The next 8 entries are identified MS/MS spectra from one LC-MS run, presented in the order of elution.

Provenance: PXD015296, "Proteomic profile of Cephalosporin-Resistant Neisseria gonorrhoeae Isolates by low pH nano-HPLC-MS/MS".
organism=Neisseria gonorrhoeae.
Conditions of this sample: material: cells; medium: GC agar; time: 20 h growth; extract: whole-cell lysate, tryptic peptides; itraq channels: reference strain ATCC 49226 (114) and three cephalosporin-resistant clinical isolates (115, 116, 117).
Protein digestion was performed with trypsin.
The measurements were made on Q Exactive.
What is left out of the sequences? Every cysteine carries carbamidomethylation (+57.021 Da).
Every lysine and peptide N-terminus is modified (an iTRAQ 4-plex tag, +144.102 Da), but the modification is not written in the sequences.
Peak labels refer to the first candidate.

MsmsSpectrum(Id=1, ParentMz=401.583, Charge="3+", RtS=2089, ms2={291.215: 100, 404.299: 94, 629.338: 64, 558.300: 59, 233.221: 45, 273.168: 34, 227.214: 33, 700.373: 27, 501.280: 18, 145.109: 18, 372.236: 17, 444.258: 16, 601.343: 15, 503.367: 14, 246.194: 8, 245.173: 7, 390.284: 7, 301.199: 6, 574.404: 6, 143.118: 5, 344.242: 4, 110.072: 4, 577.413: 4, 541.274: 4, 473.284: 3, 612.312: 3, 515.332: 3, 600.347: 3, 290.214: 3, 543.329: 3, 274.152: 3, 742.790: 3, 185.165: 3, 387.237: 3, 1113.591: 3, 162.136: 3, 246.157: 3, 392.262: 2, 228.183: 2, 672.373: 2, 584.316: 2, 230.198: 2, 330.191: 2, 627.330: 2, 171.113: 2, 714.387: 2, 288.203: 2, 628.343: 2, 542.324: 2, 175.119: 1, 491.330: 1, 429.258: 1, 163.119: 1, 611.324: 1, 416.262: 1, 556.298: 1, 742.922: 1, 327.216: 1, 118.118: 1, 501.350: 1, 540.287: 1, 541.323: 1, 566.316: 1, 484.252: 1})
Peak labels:
291.22 → y(1)
404.30 → y(2)
503.37 → y(3)
574.40 → y(4)
273.17 → b(1)
372.24 → b(2)
501.28 → b(3)
558.30 → b(4)
629.34 → b(5)
700.37 → b(6)
484.25 → b(3)-NH3
540.29 → b(4)-H2O
541.27 → b(4)-NH3
611.32 → b(5)-H2O
612.31 → b(5)-NH3
245.17 → a(1)
344.24 → a(2)
473.28 → a(3)
601.34 → a(5)
143.12 → int(AV-CO)
171.11 → int(AV)
145.11 → tag ion
First choice: QVEGAAVLK
Confidence: 99%
Monoisotopic mass: 1201.7274 Da
Probable second peptide in the scan: ELGVGNTVK/3 at m/z 402.24, with b(2) 387.24, y(2) 390.28, b(3) 444.26, y(3) 491.33, b(4) 543.33, b(5) 600.35, b(6) 714.39

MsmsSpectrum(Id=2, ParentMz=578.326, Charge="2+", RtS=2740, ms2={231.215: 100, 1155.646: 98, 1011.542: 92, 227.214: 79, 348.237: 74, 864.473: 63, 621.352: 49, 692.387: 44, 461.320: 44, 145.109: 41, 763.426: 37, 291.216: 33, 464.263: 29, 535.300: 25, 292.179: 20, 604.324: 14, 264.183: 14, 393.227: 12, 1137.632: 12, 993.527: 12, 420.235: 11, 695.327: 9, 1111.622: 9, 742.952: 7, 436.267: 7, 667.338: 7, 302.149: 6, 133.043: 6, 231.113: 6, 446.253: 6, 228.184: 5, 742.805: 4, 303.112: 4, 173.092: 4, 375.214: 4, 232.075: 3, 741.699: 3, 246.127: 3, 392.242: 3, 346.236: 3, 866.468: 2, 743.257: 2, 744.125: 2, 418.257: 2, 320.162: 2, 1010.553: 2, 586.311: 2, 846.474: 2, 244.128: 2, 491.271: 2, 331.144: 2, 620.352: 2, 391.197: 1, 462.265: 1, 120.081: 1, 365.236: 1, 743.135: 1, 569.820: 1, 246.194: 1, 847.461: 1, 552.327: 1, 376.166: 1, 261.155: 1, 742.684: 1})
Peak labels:
291.22 → y(1)
348.24 → y(2)
461.32 → y(3)
621.35 → y(4)
692.39 → y(5)
763.43 → y(6)
864.47 → y(7)
292.18 → b(1)
393.23 → b(2)
464.26 → b(3)
535.30 → b(4)
695.33 → b(5)
604.32 → y(4)-NH3
375.21 → b(2)-H2O
446.25 → b(3)-H2O
264.18 → a(1)
436.27 → a(3)
667.34 → a(5)
1155.65 → prec
173.09 → int(TA)
232.08 → int(AC)
244.13 → int(TAA)
303.11 → int(AAC)
331.14 → int(CLG)
120.08 → Imm-F
133.04 → Imm-C(cam)
145.11 → tag ion
First choice: FTAACLGK
Confidence: 99%
Monoisotopic mass: 1154.6362 Da

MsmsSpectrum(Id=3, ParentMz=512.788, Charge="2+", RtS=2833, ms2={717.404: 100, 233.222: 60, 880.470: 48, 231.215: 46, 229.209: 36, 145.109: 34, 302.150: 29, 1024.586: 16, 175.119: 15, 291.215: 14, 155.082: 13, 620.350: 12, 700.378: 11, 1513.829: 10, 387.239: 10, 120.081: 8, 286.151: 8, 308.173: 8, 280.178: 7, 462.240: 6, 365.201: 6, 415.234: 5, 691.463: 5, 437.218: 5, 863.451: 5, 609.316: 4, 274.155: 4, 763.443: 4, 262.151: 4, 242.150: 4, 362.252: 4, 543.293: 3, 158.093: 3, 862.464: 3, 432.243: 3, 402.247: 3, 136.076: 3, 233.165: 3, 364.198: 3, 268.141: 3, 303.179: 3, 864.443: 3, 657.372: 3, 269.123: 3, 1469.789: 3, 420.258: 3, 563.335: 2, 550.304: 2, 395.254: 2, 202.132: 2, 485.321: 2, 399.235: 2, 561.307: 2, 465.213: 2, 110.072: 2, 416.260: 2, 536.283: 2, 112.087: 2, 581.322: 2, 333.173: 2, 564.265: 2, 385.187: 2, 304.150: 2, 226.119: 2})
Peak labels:
175.12 → y(1)
303.18 → y(2)
416.26 → y(3)
563.34 → y(4)
620.35 → y(5)
717.40 → y(6)
308.17 → b(1)
462.24 → b(3)
609.32 → b(4)
158.09 → y(1)-NH3
286.15 → y(2)-NH3
399.24 → y(3)-NH3
700.38 → y(6)-NH3
280.18 → a(1)
581.32 → a(4)
302.15 → int(PGF)
415.23 → int(PGFI)
543.29 → int(PGFIQ)
112.09 → Imm-R-NH3
120.08 → Imm-F
136.08 → Imm-Y
145.11 → tag ion
First choice: YPGFIQR
Confidence: 99%
Monoisotopic mass: 1023.5624 Da

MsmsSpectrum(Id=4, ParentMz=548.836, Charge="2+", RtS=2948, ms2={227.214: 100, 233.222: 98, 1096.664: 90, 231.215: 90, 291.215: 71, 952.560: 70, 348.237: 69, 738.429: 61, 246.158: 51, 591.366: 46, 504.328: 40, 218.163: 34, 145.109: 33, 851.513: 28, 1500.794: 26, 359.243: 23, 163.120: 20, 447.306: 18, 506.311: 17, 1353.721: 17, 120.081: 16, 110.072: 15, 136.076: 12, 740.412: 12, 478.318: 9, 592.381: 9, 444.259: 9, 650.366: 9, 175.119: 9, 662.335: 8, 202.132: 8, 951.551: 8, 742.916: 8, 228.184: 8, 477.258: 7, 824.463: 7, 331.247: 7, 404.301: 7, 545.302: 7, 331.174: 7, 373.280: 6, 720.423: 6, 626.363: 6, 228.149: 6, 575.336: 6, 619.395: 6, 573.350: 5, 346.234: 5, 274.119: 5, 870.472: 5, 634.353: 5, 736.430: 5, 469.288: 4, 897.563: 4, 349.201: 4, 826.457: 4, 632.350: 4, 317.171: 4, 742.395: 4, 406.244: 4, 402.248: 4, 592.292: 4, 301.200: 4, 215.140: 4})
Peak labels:
291.22 → y(1)
348.24 → y(2)
447.31 → y(3)
504.33 → y(4)
591.37 → y(5)
738.43 → y(6)
851.51 → y(7)
246.16 → b(1)
359.24 → b(2)
506.31 → b(3)
650.37 → b(5)
573.35 → y(5)-H2O
720.42 → y(6)-H2O
575.34 → b(4)-H2O
632.35 → b(5)-H2O
218.16 → a(1)
331.25 → a(2)
478.32 → a(3)
1096.66 → prec
120.08 → Imm-F
145.11 → tag ion
First choice: TIFSGVGK
Confidence: 99%
Monoisotopic mass: 1095.6532 Da

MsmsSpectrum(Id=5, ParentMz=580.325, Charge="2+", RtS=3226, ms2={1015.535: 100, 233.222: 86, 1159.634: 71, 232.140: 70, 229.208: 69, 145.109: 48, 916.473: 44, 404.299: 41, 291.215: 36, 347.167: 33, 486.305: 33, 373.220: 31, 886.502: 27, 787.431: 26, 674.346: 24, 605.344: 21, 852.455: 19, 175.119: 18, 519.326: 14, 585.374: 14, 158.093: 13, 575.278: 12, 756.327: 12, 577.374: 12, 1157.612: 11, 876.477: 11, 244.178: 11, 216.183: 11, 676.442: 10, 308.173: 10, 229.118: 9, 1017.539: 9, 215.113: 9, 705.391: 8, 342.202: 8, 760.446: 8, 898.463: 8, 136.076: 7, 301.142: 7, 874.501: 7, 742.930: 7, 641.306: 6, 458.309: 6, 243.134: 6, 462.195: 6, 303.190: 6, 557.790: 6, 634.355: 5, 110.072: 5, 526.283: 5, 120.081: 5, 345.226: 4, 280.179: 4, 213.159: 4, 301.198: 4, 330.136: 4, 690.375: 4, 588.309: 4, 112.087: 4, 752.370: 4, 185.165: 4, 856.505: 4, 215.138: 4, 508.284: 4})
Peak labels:
175.12 → y(1)
232.14 → y(2)
347.17 → y(3)
462.20 → y(4)
575.28 → y(5)
674.35 → y(6)
787.43 → y(7)
916.47 → y(8)
244.18 → b(1)
373.22 → b(2)
486.31 → b(3)
585.37 → b(4)
158.09 → y(1)-NH3
215.11 → y(2)-NH3
898.46 → y(8)-H2O
216.18 → a(1)
345.23 → a(2)
458.31 → a(3)
342.20 → int(EIV)
112.09 → Imm-R-NH3
145.11 → tag ion
First choice: VEIVLDDGR
Confidence: 99%
Monoisotopic mass: 1158.6366 Da

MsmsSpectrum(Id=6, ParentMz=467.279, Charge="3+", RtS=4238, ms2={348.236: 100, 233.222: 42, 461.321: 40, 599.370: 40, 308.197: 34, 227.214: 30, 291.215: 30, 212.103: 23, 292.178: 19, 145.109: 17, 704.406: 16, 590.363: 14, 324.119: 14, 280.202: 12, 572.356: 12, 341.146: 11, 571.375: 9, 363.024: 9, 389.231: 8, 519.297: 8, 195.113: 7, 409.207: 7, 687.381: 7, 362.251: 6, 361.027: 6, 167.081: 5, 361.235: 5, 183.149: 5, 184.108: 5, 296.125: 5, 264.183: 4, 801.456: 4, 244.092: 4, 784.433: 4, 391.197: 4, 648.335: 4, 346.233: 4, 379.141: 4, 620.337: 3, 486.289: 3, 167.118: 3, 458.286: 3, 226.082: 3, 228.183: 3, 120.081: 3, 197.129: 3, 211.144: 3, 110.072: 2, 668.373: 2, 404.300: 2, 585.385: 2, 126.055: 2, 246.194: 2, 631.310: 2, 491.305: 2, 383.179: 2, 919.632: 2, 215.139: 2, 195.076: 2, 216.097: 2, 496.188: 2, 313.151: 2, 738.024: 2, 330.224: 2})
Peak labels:
291.22 → y(1)
348.24 → y(2)
461.32 → y(3)
590.36 → y(4)
704.41 → y(5)
801.46 → y(6)
292.18 → b(1)
389.23 → b(2)
486.29 → b(3)
599.37 → b(4)
330.22 → y(2)-H2O
572.36 → y(4)-H2O
687.38 → y(5)-NH3
784.43 → y(6)-NH3
264.18 → a(1)
361.24 → a(2)
458.29 → a(3)
571.38 → a(4)
167.12 → int(PP-CO)
183.15 → int(PL-CO)
184.11 → int(PN-CO)
195.11 → int(PP)
211.14 → int(PL)
212.10 → int(PN)
216.10 → int(NE-CO)
226.08 → int(NE-H2O)
244.09 → int(NE)
308.20 → int(PPL)
341.15 → int(PNE)
519.30 → int(PPLPN)
648.34 → int(PPLPNE)
120.08 → Imm-F
145.11 → tag ion
First choice: FPPLPNELGK
Confidence: 99%
Monoisotopic mass: 1398.8115 Da

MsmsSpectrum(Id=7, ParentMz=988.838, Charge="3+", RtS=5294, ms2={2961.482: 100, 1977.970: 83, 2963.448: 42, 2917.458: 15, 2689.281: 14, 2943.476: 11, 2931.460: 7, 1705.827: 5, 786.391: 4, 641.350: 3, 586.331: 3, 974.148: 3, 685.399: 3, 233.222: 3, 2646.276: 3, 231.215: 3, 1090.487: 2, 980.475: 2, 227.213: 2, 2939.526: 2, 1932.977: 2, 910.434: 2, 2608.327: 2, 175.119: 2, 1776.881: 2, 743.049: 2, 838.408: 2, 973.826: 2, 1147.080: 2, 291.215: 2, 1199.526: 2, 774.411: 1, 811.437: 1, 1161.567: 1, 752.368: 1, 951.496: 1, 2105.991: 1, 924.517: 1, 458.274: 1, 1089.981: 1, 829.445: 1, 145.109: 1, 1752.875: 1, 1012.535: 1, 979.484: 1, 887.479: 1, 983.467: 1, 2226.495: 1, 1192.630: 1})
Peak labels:
291.22 → y(1)
838.41 → y(6)
951.50 → y(7)
1192.63 → y(10)
458.27 → b(3)
586.33 → b(4)
685.40 → b(5)
829.45 → b(7)
774.41 → y(6)-CH4SO
811.44 → b(7)-H2O
924.52 → b(8)-H2O
1012.54 → b(9)-NH3
145.11 → tag ion
First choice: EIAQVGSISANSDEQVGAIIAEAM(ox)EK
Confidence: 90%
Monoisotopic mass: 2963.5001 Da

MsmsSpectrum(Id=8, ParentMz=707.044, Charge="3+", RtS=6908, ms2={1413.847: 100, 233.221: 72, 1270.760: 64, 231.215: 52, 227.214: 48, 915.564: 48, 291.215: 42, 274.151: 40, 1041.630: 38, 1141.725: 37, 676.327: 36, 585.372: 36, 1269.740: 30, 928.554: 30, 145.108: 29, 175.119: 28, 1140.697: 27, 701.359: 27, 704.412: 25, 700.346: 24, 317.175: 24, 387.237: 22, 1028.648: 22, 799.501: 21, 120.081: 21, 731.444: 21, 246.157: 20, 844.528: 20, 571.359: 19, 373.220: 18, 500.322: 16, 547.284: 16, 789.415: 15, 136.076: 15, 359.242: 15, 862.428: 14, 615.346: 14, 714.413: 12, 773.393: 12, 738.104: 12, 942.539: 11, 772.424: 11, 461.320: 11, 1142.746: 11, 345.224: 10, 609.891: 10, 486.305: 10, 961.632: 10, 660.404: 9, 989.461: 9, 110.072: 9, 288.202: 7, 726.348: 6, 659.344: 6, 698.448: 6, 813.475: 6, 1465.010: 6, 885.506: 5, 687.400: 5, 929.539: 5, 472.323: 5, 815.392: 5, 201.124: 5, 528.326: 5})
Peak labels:
175.12 → y(1)
659.34 → y(5)
772.42 → y(6)
885.51 → y(7)
942.54 → y(8)
246.16 → b(1)
359.24 → b(2)
862.43 → b(7)
145.11 → tag ion
First choice: TISDETALAMGLIENLQR
Confidence: 90%
Monoisotopic mass: 2118.1113 Da
Probable second peptide in the scan: ELIAIAVAITTR/2 at m/z 707.94, with b(2) 387.24, b(3) 500.32, b(4) 571.36, y(6) 660.40, y(7) 731.44, y(8) 844.53, y(9) 915.56, y(10) 1028.65, y(11) 1141.73